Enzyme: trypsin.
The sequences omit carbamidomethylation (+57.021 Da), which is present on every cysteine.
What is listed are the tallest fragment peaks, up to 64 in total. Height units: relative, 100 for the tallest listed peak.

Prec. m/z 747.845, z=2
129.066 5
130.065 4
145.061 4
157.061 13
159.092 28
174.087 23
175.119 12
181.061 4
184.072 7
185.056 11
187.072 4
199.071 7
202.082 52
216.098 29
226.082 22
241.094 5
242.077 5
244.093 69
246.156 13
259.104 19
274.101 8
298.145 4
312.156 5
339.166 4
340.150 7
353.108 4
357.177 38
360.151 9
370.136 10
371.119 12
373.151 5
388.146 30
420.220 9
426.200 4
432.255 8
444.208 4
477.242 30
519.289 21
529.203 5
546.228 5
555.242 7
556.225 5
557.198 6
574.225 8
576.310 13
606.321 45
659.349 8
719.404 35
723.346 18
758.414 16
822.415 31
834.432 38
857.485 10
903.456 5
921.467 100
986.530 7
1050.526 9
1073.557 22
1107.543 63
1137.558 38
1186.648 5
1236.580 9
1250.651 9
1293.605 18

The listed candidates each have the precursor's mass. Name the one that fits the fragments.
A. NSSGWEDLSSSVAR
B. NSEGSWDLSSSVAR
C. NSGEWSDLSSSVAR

Option: C; peptide: NSGEWSDLSSSVAR.

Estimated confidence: high, 99%
Labelled peaks: 175.12 -> y1, 246.16 -> y2, 432.26 -> y4, 519.29 -> y5, 606.32 -> y6, 719.40 -> y7, 834.43 -> y8, 921.47 -> y9, 1107.54 -> y10, 1236.58 -> y11, 1293.61 -> y12, 202.08 -> b2, 259.10 -> b3, 388.15 -> b4, 574.23 -> b5, 903.46 -> y9-H2O, 184.07 -> b2-H2O, 185.06 -> b2-NH3, 241.09 -> b3-H2O, 242.08 -> b3-NH3, 370.14 -> b4-H2O, 371.12 -> b4-NH3, 557.20 -> b5-NH3, 174.09 -> a2, 360.15 -> a4, 546.23 -> a5, 145.06 -> int. SG, 187.07 -> int. GE, 274.10 -> int. SGE, 373.15 -> int. GEW, 159.09 -> imm. W
Probable co-eluting peptide: NEISEVVM[Oxidation]VGGSTR/2 at m/z 747.37, with 244.09 -> b2, 357.18 -> b3, 420.22 -> y4, 444.21 -> b4, 477.24 -> y5, 576.31 -> y6, 723.35 -> y7, 822.42 -> y8, 1050.53 -> y10, 1137.56 -> y11